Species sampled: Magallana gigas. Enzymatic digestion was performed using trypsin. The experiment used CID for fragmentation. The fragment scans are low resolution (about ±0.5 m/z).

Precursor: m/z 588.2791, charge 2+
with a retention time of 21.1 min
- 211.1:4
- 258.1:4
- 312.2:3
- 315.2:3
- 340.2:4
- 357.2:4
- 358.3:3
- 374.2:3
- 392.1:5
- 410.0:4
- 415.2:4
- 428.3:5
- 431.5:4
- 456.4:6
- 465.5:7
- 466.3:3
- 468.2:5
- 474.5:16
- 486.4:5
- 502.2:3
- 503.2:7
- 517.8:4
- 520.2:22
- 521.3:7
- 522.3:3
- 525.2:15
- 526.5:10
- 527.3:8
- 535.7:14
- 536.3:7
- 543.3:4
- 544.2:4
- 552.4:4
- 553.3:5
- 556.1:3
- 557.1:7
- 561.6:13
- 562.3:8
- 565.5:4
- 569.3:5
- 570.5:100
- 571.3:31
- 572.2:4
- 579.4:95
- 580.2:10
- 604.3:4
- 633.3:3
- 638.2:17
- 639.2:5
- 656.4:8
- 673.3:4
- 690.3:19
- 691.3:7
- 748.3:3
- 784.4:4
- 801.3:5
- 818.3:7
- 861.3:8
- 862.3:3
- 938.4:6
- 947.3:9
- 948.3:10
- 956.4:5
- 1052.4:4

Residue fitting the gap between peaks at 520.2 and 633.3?
Here the gap is 113.1, a match for leucine or isoleucine (L/I) with its residue mass of 113.1.

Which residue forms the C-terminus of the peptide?
Residue: serine (S).

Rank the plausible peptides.
EVEQGLKGDNS
Assignment confidence: 99%

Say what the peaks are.
211.1 b2-H2O, 392.1 y4, 468.2 b4-H2O, 474.5 y9 2+, 502.2 y5-H2O, 503.2 y5-NH3, 520.2 y5, 521.3 y5 iso1, 525.2 b5-H2O, 535.7 b10 2+, 543.3 b5, 579.4 p-H2O 2+, 633.3 y6, 638.2 b6-H2O, 656.4 b6, 673.3 y7-NH3, 690.3 y7, 691.3 y7 iso1, 784.4 b7, 801.3 y8-NH3, 818.3 y8, 938.4 b9-H2O, 947.3 y9, 956.4 b9, 1052.4 b10-H2O

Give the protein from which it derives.
fatty acid amide hydrolase (A0A8W8MS98), residues 575 to 585.

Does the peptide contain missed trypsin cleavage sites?
Missed after K7; count 1.

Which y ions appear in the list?
y4, y5, y6, y7, y8 and y9.

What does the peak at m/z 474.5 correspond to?
Assignment for m/z 474.5: y9 2+, i.e. the last 9 residues (EQGLKGDNS), charge 2+.